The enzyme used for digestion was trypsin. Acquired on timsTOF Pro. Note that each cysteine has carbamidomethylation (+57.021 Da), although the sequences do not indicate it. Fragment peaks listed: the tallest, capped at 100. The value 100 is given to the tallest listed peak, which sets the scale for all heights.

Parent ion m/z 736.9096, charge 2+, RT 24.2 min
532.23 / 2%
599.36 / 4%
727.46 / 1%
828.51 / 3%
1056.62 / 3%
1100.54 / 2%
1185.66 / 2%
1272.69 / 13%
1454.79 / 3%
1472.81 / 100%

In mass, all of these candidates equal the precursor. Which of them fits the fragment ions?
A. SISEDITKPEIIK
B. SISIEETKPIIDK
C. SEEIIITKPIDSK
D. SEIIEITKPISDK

The answer is A. Counting the matched b and y ions gives 7 for A, 2 for B, 0 for C and 0 for D.

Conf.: very high
Ion assignments: precursor+ = 1472.81, y11+ = 1272.69, y5+ = 599.36, y9+ = 1056.62, y7+ = 828.51, y10+ = 1185.66, b10+ = 1100.54, y6+ = 727.46